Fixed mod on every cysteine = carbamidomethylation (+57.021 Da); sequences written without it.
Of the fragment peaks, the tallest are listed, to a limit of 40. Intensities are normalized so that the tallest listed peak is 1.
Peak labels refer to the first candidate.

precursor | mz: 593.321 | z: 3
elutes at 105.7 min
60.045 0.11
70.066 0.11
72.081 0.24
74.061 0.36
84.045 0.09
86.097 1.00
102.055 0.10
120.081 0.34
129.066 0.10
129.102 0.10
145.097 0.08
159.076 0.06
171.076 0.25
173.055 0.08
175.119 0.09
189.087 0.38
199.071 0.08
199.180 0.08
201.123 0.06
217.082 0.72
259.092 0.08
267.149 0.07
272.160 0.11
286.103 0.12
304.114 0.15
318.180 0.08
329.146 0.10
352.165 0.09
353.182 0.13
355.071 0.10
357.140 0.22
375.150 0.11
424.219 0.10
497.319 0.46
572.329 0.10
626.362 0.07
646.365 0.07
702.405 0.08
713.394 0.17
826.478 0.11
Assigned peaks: 175.119 -> y1 +R; 497.319 -> y4 +PPK; 626.362 -> y5 +E; 713.394 -> y6 +S; 826.478 -> y7 +L; 572.329 -> y10 2+ +FGI; 702.405 -> y12 2+ +LF; 217.082 -> b2 +TD; 304.114 -> b3 +S; 375.150 -> b4 +A; 199.071 -> b2-H2O; 286.103 -> b3-H2O; 357.140 -> b4-H2O; 74.061 -> a1; 189.087 -> a2; 159.076 -> internal SA; 201.123 -> internal LS; 272.160 -> internal SAL; 318.180 -> internal FGI; 352.165 -> internal FFG; 60.045 -> imm(S); 70.066 -> imm(P); 84.045 -> imm(E-H2O); 86.097 -> imm(L/I); 102.055 -> imm(E); 120.081 -> imm(F)
First choice: TDSALFFGILSEPPKR [99%]
Formula: C82H128N20O24 | Monoisotopic mass: 1776.9410 Da | Matched intensity: 77% | Bonds covered: 9 of 15 | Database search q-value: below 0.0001 | Protein match: Fatty acid synthase subunit beta, fungi type (CNAG_02099, J9VVH4) | Protein positions: 2336-2351 | Protein's organism: Cryptococcus neoformans | Neutral mass: 1776.941 Da | Order not fixed by the main ion series: T1-D2, L5-F6, F7-I9, P13-K15

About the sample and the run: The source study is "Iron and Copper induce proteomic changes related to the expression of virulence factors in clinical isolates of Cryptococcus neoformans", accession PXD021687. The sample material stems from Cryptococcus neoformans VNI. Sample conditions: strain: clinical isolate 2807 (VNI); material: cytoplasmic protein extract of yeast cells; medium: minimal medium. Digestion: trypsin. The instrument in this experiment was Q Exactive HF.